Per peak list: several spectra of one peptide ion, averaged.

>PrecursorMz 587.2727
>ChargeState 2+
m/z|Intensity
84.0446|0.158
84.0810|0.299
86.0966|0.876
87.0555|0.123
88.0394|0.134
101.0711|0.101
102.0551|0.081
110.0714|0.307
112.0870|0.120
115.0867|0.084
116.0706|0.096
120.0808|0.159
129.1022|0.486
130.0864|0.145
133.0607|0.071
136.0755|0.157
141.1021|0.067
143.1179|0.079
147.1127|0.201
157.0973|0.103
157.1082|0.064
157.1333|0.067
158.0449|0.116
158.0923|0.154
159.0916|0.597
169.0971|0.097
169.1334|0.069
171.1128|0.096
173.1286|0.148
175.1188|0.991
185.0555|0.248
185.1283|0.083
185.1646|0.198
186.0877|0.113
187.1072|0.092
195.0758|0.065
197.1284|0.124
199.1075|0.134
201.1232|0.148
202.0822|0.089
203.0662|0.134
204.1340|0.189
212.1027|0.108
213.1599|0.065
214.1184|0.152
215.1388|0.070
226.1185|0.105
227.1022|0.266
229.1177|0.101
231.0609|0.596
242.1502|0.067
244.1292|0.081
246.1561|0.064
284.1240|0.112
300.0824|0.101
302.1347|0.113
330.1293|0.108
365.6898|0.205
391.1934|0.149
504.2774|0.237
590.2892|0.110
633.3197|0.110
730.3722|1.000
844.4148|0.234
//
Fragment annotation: 175.12: y1 | 391.19: y3 | 504.28: y4 | 633.32: y5 | 730.37: y6 | 365.69: y6 2+ | 844.41: y7 | 231.06: b2 | 330.13: b3 | 157.11: y1-H2O | 158.09: y1-NH3 | 88.04: a1 | 203.07: a2 | 302.13: a3 | 197.13: internal IT-H2O | 199.11: internal PE-CO | 212.10: internal NP | 214.12: internal VN | 215.14: internal IT | 227.10: internal PE | 84.04: immonium E-H2O | 86.10: immonium L/I | 87.06: immonium N | 102.06: immonium E | 112.09: immonium R-NH3
Likeliest peptide: N(deam)DVNPEITDR
How sure: confident, 99%
Theoretical neutral mass: 1172.5309 Da

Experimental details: Material from Escherichia coli was analysed. Fragmentation | HCD.